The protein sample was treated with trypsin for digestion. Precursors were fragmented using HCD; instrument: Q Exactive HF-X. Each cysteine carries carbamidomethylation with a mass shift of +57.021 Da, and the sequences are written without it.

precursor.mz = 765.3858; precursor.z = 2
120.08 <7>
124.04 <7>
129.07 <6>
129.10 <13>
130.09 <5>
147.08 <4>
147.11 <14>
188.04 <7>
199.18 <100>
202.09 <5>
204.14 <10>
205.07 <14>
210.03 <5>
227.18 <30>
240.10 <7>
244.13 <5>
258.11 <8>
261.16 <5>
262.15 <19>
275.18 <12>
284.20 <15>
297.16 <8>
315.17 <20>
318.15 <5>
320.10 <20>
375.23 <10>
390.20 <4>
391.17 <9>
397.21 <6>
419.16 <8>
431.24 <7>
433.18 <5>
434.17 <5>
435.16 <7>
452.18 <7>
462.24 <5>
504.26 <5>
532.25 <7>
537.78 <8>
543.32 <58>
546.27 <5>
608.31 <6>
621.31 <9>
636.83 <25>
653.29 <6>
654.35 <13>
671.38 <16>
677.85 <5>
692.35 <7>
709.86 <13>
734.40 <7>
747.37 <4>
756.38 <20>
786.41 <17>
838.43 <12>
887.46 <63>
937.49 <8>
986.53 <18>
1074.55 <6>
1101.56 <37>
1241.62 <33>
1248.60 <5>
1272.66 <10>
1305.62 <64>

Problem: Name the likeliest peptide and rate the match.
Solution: EQPTHVMVAFDAGK (0.99)

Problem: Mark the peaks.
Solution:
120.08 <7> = imm F
124.04 <7> = ?
129.07 <6> = ?
129.10 <13> = y1-H2O
130.09 <5> = y1-NH3
147.08 <4> = ?
147.11 <14> = y1
188.04 <7> = ?
199.18 <100> = ?
202.09 <5> = ?
204.14 <10> = y2
205.07 <14> = ?
210.03 <5> = ?
227.18 <30> = ?
240.10 <7> = b2-H2O
244.13 <5> = ?
258.11 <8> = b2
261.16 <5> = ?
262.15 <19> = ?
275.18 <12> = y3
284.20 <15> = ?
297.16 <8> = ?
315.17 <20> = ?
318.15 <5> = ?
320.10 <20> = ?
375.23 <10> = ?
390.20 <4> = y4
391.17 <9> = ?
397.21 <6> = ?
419.16 <8> = ?
431.24 <7> = ?
433.18 <5> = ?
434.17 <5> = ?
435.16 <7> = ?
452.18 <7> = ?
462.24 <5> = ?
504.26 <5> = ?
532.25 <7> = ?
537.78 <8> = y10 2+
543.32 <58> = ?
546.27 <5> = ?
608.31 <6> = y6
621.31 <9> = ?
636.83 <25> = y12 2+
653.29 <6> = ?
654.35 <13> = ?
671.38 <16> = ?
677.85 <5> = ?
692.35 <7> = b6
709.86 <13> = ?
734.40 <7> = ?
747.37 <4> = ?
756.38 <20> = parent-H2O 2+
786.41 <17> = ?
838.43 <12> = y8
887.46 <63> = ?
937.49 <8> = y9
986.53 <18> = ?
1074.55 <6> = y10
1101.56 <37> = ?
1241.62 <33> = ?
1248.60 <5> = ?
1272.66 <10> = y12
1305.62 <64> = ?